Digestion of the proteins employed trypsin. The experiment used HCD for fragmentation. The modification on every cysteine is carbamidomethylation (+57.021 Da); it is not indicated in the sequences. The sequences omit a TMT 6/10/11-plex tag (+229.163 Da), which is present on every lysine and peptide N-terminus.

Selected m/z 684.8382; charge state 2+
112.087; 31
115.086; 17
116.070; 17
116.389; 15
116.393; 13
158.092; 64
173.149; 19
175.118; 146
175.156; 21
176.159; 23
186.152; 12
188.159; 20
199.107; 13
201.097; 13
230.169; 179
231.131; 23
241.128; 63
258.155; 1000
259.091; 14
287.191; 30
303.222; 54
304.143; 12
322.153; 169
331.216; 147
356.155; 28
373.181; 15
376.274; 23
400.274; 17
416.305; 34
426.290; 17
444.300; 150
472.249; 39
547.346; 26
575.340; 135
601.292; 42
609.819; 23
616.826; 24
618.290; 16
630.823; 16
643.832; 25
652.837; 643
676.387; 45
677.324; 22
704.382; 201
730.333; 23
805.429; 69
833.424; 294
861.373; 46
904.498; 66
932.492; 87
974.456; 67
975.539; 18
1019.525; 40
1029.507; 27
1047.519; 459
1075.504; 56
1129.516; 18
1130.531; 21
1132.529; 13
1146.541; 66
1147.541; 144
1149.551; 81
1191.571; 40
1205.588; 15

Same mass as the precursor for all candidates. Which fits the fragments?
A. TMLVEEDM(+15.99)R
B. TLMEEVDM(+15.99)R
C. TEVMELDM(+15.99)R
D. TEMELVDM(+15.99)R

B fits best.

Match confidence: very high, 99%
Assigned peaks: {"immonium R-17": 112.087, "y1-17": 158.092, "y1": 175.118, "whole tag": 230.169, "y2-64": 258.155, "a1": 303.222, "y2-18": 304.143, "y2": 322.153, "b1": 331.216, "y3-64": 373.181, "a2": 416.305, "b2-18": 426.290, "b2": 444.300, "y4-64": 472.249, "a3": 547.346, "b3": 575.340, "y5-64": 601.292, "p-64^2": 652.837, "a4": 676.387, "b4": 704.382, "y6-64": 730.333, "a5": 805.429, "b5": 833.424, "y7-64": 861.373, "a6": 904.498, "b6": 932.492, "y8-64": 974.456, "a7": 1019.525, "b7-18": 1029.507, "b7": 1047.519}